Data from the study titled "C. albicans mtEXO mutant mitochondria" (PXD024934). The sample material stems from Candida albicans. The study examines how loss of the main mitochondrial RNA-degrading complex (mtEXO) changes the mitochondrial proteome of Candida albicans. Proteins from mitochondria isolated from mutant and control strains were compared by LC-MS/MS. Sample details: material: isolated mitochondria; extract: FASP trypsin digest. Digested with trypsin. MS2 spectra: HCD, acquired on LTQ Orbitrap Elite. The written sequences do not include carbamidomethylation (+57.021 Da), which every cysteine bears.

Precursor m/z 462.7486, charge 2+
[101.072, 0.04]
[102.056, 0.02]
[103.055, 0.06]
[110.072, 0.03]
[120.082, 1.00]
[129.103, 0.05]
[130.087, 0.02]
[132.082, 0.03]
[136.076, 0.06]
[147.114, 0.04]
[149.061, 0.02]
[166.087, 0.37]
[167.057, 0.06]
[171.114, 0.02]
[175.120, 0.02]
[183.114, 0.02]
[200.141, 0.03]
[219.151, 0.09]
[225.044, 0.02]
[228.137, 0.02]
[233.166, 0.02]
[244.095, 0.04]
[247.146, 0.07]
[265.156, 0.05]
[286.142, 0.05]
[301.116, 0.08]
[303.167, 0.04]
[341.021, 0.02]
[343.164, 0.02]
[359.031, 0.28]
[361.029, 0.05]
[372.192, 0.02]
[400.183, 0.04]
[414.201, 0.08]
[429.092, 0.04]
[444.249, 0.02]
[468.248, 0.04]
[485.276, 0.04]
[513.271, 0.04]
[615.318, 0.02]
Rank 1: LGDQVFVF
Chance of being right: 99%
Not ruled out: none in contention
Elemental formula: C45H65N9O12
Calculated mass: 923.4753 Da
Error: +8.0 ppm
Protein's organism: Candida albicans
Observed mass: 923.483 Da
Residues the ladder does not order: L1-G2
Ion assignments: Imm-Q (101.072), Imm-F (120.082), y1 (166.087), b2 (171.114), internal-QV-CO (200.141), internal-QV (228.137), internal-DQ (244.095), y2-H2O (247.146), y2 (265.156), b3 (286.142), internal-GDQ (301.116), internal-DQV (343.164), internal-GDQV (400.183), b4 (414.201), a5 (485.276), b5 (513.271)